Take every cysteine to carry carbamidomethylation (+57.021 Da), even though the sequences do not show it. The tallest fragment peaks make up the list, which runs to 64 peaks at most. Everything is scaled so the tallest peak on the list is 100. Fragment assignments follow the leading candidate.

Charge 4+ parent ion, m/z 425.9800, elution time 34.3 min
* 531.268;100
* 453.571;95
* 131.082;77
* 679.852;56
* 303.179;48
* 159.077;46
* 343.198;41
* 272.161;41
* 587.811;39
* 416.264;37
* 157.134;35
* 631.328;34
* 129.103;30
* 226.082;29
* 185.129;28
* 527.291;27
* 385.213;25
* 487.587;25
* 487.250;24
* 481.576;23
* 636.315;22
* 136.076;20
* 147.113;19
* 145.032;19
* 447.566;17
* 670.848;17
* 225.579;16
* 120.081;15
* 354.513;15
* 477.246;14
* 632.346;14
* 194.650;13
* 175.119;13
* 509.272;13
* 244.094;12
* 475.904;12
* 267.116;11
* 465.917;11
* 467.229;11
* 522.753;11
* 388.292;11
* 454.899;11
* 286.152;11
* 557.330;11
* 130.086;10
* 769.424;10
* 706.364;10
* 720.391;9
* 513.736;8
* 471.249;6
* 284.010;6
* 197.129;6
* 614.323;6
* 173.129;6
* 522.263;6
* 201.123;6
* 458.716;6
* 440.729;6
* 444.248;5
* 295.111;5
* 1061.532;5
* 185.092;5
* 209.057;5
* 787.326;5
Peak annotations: 147.113 y1; 388.292 y3; 194.650 y3++; 769.424 y6; 385.213 y6++; 1061.532 y8; 531.268 y8++; 354.513 y8+++; 587.811 y9++; 631.328 y10++; 679.852 y11++; 453.571 y11+++; 477.246 y12+++; 159.077 b2; 272.161 b3; 343.198 b4; 129.103 y1-H2O; 130.086 y1-NH3; 440.729 y7-H2O++; 522.263 y8-H2O++; 522.753 y8-NH3++; 670.848 y11-H2O++; 706.364 y12-H2O++; 509.272 b6-H2O; 131.082 a2; 157.134 AL-CO internal; 173.129 SI-CO internal; 185.092 PS internal; 185.129 AL internal; 201.123 SI internal; 136.076 Y immonium
Candidates:
1. SALAPSIYEHEDIKK	90%
Modified residues: none | Intensity explained: 63% | Protein: DNA replication licensing factor MCM4 (MCM4, P33991) | Organism: Homo sapiens | Observed mass: 1699.891 Da | Residues whose order the peaks leave open: S1-A2, Y8-E9, H10-D12, I13-K14

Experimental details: The sample originates from Homo sapiens. Method used for fragmentation: HCD.